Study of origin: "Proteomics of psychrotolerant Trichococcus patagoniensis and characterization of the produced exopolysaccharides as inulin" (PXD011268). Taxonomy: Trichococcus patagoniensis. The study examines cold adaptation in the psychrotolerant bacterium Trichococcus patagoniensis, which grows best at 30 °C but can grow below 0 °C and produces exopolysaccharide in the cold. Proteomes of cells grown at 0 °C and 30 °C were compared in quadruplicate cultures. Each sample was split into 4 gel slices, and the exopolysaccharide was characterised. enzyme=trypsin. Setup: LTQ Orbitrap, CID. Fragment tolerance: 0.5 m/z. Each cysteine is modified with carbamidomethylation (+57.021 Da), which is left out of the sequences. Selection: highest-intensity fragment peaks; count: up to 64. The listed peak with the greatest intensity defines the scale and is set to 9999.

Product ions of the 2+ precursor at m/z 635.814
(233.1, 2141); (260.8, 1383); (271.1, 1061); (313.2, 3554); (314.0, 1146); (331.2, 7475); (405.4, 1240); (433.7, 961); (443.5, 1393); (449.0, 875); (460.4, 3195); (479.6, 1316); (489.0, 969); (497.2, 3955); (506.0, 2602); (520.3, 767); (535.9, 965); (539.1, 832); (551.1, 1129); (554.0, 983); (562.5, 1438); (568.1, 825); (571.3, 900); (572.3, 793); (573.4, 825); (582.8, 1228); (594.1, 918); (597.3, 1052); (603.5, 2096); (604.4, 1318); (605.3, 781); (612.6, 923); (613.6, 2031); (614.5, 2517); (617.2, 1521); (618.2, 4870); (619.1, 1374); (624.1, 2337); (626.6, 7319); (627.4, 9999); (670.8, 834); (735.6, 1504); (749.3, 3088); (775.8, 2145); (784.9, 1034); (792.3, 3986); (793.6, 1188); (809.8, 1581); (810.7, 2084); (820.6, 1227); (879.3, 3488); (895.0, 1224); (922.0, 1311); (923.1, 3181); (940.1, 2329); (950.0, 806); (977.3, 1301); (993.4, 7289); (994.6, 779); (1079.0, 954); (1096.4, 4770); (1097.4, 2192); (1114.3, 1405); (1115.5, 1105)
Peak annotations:
y2	331.2
y3	460.4
y6^2	405.4
y7^2	449.0
b9	1096.4
y2-H2O	313.2
y4-H2O	571.3
a2	233.1
prec-H2O^2	626.6
b9 13C	1097.4
Putative peptide: FINSGYEERR [high, 99%]
Mods: none; Formula: C55H83N17O18; Explained intensity: 25%; Protein: Acyl-CoA hydrolase (C8U37_1295, A0A2T5I952); Protein positions: 145-154; Species: Trichococcus patagoniensis; Residues the ladder does not order: F1-N3, G5-E7